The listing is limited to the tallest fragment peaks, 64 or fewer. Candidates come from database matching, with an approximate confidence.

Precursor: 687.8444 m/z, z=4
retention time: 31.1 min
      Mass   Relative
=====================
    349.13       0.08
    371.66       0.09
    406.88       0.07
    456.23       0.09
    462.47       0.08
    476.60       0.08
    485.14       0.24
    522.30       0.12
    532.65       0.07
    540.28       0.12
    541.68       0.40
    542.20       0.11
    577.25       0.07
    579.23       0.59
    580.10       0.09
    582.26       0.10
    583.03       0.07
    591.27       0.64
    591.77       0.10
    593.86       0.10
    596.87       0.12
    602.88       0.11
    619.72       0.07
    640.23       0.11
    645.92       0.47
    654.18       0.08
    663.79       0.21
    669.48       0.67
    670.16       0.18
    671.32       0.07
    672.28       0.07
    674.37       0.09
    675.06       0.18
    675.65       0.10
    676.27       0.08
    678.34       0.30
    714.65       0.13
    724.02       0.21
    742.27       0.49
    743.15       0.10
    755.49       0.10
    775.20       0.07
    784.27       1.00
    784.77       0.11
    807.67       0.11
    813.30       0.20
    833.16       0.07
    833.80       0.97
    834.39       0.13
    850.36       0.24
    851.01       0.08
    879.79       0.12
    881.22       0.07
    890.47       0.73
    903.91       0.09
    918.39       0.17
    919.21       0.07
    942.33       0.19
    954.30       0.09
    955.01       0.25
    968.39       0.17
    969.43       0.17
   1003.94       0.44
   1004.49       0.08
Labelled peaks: {"371.66": "y7++", "456.23": "y4", "542.20": "y15+++", "645.92": "y12++", "742.27": "y7", "743.15": "y7 13C", "784.27": "y14++", "813.30": "y8", "968.39": "b18++", "1003.94": "b19++"}
Best hit: LVIAQAQVSNTGLYRCM(+15.99)AANTAGDHK (confidence 90%)
Mods: oxidation on M17
Chemical formula: C115H190N36O38S2
Mass error: +0.1 ppm
Matched intensity: 25%
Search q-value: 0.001
Order not shown by the fragments: L1-T11, L13-Y14, R15-A18, N20-A22, G23-K26

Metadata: The sample material stems from Homo sapiens. Conditions of this sample: material: blood serum; extract: IgA1 immune complex fraction. Digestion was done with trypsin. Analysis was carried out on LTQ Orbitrap Velos. The fragment scans are low resolution (about ±0.5 m/z).